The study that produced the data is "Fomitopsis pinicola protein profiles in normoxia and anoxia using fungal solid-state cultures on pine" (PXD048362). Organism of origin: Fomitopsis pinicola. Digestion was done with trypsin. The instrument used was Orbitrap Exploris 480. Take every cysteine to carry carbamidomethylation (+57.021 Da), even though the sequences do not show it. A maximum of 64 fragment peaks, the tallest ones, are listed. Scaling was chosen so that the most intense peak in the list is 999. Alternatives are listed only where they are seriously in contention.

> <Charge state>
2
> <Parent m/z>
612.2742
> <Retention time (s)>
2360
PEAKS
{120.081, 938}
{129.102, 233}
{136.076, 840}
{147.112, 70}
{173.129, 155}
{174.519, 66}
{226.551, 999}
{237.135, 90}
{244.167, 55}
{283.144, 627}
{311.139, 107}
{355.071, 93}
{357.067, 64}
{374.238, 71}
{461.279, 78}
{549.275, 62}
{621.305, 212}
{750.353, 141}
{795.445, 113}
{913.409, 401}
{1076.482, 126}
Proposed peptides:
#1 FYYECSNLK - 99%
Theoretical neutral mass: 1222.5329 Da
Mass error: +0.8 ppm
Explained intensity: 69%
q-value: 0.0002
Order not shown by the fragments: N7-L8
Fragment assignments: 147.112 y1 | 374.238 y3 | 461.279 y4 | 621.305 y5 | 750.353 y6 | 913.409 y7 | 1076.482 y8 | 311.139 b2 | 129.102 y1-H2O | 283.144 a2 | 120.081 imm(F) | 136.076 imm(Y)